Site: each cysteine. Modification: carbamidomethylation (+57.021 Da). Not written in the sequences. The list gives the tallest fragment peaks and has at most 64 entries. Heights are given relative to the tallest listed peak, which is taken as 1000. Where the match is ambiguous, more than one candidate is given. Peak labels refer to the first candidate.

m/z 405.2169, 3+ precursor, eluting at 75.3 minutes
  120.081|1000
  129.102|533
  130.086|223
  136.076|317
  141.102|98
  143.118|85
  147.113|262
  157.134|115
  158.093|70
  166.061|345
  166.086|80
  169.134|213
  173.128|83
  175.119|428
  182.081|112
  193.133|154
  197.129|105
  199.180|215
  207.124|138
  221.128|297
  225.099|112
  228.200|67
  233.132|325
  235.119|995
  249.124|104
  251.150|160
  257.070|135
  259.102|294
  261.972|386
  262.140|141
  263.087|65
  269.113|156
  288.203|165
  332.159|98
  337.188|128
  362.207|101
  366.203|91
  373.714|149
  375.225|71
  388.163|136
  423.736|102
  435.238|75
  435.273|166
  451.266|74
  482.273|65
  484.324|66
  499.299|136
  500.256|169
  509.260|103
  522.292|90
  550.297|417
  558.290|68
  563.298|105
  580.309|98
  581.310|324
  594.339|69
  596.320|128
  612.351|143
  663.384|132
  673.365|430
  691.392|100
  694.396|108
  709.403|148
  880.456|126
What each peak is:
182.08 y1
269.11 y2
880.46 y7
509.26 y8++
197.13 b2
435.24 b4
388.16 y3-H2O
500.26 y8-H2O++
169.13 a2
362.21 internal TFL
451.27 internal LIHS
596.32 internal PHTFL
709.40 internal PHTFLI
120.08 immonium F
136.08 immonium Y
Peptide matches:
1) VPHTFLIHSY	65%
2) something else	35%
Precursor neutral mass: 1212.629 Da

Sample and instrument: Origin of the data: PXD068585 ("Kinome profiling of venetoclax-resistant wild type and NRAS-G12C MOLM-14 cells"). The sample originates from Homo sapiens. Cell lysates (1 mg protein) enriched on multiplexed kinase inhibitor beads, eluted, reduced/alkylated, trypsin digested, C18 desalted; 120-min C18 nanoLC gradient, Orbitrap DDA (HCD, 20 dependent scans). Recorded for this sample: strain: MOLM-14; material: cells; genotype: NRAS G12C; extract: multiplexed kinase inhibitor bead enrichment. Enzyme: trypsin. Note that the data were acquired on Q Exactive HF with HCD fragmentation.